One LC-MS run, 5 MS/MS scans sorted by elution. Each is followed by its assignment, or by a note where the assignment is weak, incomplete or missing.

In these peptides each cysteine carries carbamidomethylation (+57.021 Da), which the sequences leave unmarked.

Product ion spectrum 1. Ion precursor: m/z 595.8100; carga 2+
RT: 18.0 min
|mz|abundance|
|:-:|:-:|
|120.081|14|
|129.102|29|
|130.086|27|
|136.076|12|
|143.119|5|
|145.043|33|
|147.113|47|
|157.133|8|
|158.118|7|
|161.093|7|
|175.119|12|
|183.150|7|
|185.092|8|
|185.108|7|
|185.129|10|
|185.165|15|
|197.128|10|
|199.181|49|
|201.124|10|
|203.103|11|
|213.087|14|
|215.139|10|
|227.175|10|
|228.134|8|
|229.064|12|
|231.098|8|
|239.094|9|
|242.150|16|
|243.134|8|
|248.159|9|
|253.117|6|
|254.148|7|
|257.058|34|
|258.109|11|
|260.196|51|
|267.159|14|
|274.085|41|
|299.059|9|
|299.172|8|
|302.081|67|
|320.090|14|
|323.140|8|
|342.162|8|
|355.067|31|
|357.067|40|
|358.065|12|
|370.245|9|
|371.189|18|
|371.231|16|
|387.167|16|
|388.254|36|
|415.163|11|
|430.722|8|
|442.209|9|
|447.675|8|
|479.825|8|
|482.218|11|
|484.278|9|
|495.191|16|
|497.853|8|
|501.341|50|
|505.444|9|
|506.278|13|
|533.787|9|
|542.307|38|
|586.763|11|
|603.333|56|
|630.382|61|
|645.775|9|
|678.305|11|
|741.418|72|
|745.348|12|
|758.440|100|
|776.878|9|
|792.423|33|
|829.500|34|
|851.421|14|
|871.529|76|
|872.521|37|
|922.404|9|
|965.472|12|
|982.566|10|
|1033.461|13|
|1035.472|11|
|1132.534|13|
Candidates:
  [+43.0058]-M[+15.9949]EIQEIQLK [0.50]
  [+43.0058]-M[+15.9949]ELQEIQLK [0.50]
Interpreted peaks under the best match: y1 = 147.11, y2 = 260.20, y3 = 388.25, y4 = 501.34, y5 = 630.38, y6 = 758.44, y7 = 871.53, b2 = 320.09, y1-H2O = 129.10, y1-NH3 = 130.09, y3-H2O = 370.25, y3-NH3 = 371.23, y6-NH3 = 741.42, b2-H2O = 302.08, b3-H2O = 415.16, internal IQEI = 484.28

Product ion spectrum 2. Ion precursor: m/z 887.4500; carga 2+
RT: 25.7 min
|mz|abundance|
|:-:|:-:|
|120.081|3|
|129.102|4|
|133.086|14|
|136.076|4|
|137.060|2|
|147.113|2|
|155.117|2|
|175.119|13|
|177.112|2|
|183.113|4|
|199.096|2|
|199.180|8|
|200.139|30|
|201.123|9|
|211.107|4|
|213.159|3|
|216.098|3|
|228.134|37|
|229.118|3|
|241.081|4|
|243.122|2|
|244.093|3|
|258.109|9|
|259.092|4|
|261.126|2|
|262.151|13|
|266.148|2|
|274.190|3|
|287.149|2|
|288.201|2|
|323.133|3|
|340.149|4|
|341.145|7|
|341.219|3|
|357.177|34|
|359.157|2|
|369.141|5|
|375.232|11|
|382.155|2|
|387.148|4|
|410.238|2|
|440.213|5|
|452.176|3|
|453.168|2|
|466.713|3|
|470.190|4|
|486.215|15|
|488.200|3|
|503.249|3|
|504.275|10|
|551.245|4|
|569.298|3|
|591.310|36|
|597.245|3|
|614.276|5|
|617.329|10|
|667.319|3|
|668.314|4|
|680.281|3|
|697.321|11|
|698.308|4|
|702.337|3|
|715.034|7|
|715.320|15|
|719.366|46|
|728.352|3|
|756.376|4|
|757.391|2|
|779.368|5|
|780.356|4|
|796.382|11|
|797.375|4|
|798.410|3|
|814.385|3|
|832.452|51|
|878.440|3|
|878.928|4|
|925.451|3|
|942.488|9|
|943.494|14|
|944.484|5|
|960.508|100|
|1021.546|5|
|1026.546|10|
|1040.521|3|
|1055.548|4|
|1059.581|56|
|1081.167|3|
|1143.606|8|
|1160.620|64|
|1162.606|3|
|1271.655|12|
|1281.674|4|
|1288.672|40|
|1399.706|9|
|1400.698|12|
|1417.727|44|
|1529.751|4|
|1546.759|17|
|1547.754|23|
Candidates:
  NLQ[+0.9840]EQTVQLQSELSR [0.99]
Mass error: -2.8 ppm
Interpreted peaks: y1 = 175.12, y2 = 262.15, y3 = 375.23, y4 = 504.28, y5 = 591.31, y6 = 719.37, y7 = 832.45, y8 = 960.51, y9 = 1059.58, y10 = 1160.62, y11 = 1288.67, y12 = 1417.73, y13 = 1546.76, b2 = 228.13, b3 = 357.18, b4 = 486.22, b5 = 614.28, b6 = 715.32, b7 = 814.39, b9 = 1055.55, y6-NH3 = 702.34, y8-H2O = 942.49, y8-NH3 = 943.49, y10-NH3 = 1143.61, y11-NH3 = 1271.66, y12-H2O = 1399.71, y12-NH3 = 1400.70, y13-NH3 = 1529.75, b2-NH3 = 211.11, b3-NH3 = 340.15, b5-NH3 = 597.25, b6-H2O = 697.32, b6-NH3 = 698.31, b7-H2O = 796.38, b7-NH3 = 797.38, a2 = 200.14, p-H2O++ = 878.44, p-NH3++ = 878.93, internal TV-H2O = 183.11, internal TV = 201.12, internal QS = 216.10, internal Q[+0.9840]E-H2O = 241.08, internal EQ = 258.11, internal Q[+0.9840]E = 259.09, internal EQT-H2O = 341.15, internal VQL = 341.22, internal EQT = 359.16, internal Q[+0.9840]EQ-H2O = 369.14, internal Q[+0.9840]EQ = 387.15, internal Q[+0.9840]EQT = 488.20, y13 isotope = 1547.75

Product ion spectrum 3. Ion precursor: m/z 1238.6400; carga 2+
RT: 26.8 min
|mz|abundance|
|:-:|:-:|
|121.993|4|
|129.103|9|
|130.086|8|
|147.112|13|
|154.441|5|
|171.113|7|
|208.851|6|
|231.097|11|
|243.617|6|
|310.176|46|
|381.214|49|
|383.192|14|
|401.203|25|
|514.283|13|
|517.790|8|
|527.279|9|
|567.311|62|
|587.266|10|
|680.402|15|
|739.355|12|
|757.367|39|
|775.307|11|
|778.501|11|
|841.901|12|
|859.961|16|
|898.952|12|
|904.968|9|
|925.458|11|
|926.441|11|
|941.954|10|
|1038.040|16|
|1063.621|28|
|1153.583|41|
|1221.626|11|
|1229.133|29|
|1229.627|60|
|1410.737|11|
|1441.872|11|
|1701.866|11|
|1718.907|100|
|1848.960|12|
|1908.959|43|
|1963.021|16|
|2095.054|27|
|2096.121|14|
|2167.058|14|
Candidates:
  AVTELNEPLSNEDRNLLSVAYK as its M+1 isotope [0.90]
Interpreted peaks: y1 = 147.11, y2 = 310.18, y3 = 381.21, y5 = 567.31, y6 = 680.40, y9 = 1063.62, y15 = 1718.91, y15++ = 859.96, y18++ = 1038.04, b2 = 171.11, b4 = 401.20, b5 = 514.28, b7 = 757.37, b15++ = 841.90, b17 = 1908.96, b19 = 2095.05, y1-H2O = 129.10, y1-NH3 = 130.09, y15-NH3 = 1701.87, b4-H2O = 383.19, b7-H2O = 739.36, p-H2O++ = 1229.13, p-NH3++ = 1229.63, internal TE = 231.10

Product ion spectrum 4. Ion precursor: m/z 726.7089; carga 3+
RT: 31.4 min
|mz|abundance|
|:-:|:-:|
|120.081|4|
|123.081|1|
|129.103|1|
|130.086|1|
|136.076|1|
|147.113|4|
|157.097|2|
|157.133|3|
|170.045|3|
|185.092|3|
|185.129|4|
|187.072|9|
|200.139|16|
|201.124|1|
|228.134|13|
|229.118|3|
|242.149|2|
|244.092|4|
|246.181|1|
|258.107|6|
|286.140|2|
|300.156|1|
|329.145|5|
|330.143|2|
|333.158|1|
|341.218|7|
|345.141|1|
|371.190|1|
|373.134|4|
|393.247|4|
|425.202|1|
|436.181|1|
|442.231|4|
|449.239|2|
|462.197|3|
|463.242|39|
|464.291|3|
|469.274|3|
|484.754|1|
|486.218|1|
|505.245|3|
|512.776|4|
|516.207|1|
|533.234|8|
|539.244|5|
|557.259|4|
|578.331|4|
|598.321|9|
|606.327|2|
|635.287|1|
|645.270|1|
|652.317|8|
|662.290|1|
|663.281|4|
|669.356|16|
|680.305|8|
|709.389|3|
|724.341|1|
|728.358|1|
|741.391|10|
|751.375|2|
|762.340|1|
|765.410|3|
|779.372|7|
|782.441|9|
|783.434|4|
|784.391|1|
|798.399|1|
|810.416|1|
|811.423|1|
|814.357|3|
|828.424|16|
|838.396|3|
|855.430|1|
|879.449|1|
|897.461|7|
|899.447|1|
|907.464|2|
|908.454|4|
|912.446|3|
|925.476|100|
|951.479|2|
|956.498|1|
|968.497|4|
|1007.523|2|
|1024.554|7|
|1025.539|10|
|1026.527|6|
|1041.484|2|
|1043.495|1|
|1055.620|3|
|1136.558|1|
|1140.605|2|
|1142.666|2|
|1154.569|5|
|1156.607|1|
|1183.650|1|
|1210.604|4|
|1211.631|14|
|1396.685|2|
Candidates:
  NIIQQ[+0.9840]AIDAGEVPSYNAFVK [0.90]
  NIIQ[+0.9840]QAIDAGEVPSYNAFVK [0.05]
Mass error: +2.0 ppm
Interpreted peaks under the best match: y1 = 147.11, y2 = 246.18, y3 = 393.25, y4 = 464.29, y5 = 578.33, y6 = 741.39, y7 = 828.42, y8 = 925.48, y8++ = 463.24, y9 = 1024.55, y9++ = 512.78, y11 = 1210.60, y13 = 1396.69, y16++ = 855.43, b2 = 228.13, b3 = 341.22, b4 = 469.27, b5 = 598.32, b6 = 669.36, b7 = 782.44, b8 = 897.46, b9 = 968.50, b10 = 1025.54, b11 = 1154.57, y1-H2O = 129.10, y1-NH3 = 130.09, y7-H2O = 810.42, y8-H2O = 907.46, y8-NH3 = 908.45, b7-NH3 = 765.41, b8-H2O = 879.45, b9-NH3 = 951.48, b10-H2O = 1007.52, b11-H2O = 1136.56, a2 = 200.14, internal PS-CO = 157.10, internal AI-CO = 157.13, internal PS = 185.09, internal AI = 185.13, internal DA = 187.07, internal ID-CO = 201.12, internal ID = 229.12, internal IQ = 242.15, internal DAG = 244.09, internal QQ[+0.9840] = 258.11, internal GEV = 286.14, internal AID = 300.16, internal QQ[+0.9840]A = 329.15, internal NAF = 333.16, internal IQQ[+0.9840] = 371.19, internal DAGE = 373.13, internal SYNA = 436.18, internal IQQ[+0.9840]A = 442.23, internal PSYN = 462.20, internal PSYNA = 533.23, internal PSYNAF = 680.31, Imm-F = 120.08, Imm-Y = 136.08

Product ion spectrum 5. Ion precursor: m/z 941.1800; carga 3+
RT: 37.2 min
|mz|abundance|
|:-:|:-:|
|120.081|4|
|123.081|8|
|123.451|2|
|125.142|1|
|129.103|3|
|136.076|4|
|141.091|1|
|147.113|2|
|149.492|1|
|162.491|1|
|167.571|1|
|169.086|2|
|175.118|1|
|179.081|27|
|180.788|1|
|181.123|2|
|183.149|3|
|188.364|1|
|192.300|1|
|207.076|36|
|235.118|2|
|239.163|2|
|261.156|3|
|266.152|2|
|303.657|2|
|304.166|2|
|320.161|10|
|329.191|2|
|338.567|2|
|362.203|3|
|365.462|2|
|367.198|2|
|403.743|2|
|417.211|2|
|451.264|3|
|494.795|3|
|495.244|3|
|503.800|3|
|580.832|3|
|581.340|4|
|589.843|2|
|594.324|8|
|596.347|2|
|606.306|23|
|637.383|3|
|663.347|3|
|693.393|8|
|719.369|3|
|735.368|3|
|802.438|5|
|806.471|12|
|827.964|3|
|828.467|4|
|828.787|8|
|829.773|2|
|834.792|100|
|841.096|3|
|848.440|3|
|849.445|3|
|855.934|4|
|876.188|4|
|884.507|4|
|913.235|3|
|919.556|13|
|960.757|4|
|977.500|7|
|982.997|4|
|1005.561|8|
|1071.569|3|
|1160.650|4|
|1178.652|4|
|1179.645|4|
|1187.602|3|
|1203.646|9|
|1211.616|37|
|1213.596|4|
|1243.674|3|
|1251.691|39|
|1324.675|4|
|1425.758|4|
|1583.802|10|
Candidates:
  [+43.0058]-YLPPATQVVLISATLPHEILEMTNK [0.99]
Mass error: +3.1 ppm
Interpreted peaks: y1 = 147.11, y2 = 261.16, y3 = 362.20, y6 = 735.37, y7 = 848.44, y8 = 977.50, y10 = 1211.62, y10++ = 606.31, y11 = 1324.68, y12 = 1425.76, y14 = 1583.80, y22+++ = 802.44, y23++ = 1251.69, y23+++ = 834.79, b1 = 207.08, b2 = 320.16, b3 = 417.21, y1-H2O = 129.10, a1 = 179.08, internal PH = 235.12, internal PPA = 266.15, internal PPAT = 367.20, internal PPATQV = 594.32, internal PHEILE = 719.37, Imm-Y = 136.08

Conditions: Sample species: Homo sapiens. Experimental condition: run type: fraction series; strain: HEK293; material: cells; fraction: 08. Protease: trypsin. Acquired with HCD fragmentation.